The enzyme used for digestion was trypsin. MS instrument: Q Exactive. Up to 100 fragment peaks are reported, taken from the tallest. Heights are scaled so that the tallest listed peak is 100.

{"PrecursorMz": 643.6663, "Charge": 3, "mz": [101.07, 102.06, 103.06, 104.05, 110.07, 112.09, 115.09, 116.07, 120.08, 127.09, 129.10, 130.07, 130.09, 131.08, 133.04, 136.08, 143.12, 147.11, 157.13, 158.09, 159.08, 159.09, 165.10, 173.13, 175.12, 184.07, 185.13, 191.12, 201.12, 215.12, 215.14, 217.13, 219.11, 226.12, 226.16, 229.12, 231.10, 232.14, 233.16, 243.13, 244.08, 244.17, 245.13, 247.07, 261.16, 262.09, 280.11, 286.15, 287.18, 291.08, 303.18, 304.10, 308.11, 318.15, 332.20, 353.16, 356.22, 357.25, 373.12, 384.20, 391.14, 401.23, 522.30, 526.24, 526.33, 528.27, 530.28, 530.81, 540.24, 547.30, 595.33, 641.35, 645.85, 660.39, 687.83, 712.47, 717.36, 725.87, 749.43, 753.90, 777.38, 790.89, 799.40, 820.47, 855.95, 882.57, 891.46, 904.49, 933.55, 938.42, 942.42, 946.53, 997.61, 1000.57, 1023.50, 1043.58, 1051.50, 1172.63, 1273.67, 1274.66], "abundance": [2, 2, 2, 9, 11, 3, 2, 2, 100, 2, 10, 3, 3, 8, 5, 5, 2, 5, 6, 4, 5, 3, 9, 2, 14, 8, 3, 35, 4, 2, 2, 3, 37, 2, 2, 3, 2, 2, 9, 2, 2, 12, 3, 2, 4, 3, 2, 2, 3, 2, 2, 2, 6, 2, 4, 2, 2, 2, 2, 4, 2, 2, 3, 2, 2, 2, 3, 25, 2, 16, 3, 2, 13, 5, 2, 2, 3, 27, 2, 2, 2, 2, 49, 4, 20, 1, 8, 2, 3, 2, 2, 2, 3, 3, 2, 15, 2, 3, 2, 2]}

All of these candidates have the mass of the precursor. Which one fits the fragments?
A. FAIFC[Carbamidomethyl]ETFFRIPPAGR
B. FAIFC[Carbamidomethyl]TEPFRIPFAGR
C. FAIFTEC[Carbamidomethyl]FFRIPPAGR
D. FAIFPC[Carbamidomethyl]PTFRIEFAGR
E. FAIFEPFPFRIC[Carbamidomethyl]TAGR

B, FAIFC[Carbamidomethyl]TEPFRIPFAGR.

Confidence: near certain
Assignments: immonium E (102.06), immonium R-17 (112.09), immonium F (120.08), immonium C(cam) (133.04), int. AI-28 (157.13), y1-17 (158.09), y1 (175.12), int. AI (185.13), a2 (191.12), y2-17 (215.12), int. PF-28 (217.13), b2 (219.11), int. TE (231.10), y2 (232.14), int. IF-28 (233.16), int. C[Carbamidomethyl]T-18 (244.08), int. PF (245.13), int. IF (261.16), int. C[Carbamidomethyl]T (262.09), int. FC[Carbamidomethyl]-28 (280.11), y3 (303.18), int. FC[Carbamidomethyl] (308.11), b3 (332.20), int. PFR (401.23), y9-17^2 (522.30), y5-17 (530.28), y9^2 (530.81), y5 (547.30), y10^2 (595.33), y11^2 (645.85), y6 (660.39), y12-17^2 (717.36), y12^2 (725.87), y13-17^2 (790.89), y13^2 (799.40), y14^2 (855.95), y15^2 (891.46), y8-17 (946.53), y9-17 (1043.58), y10-17 (1172.63), y11-17 (1273.67)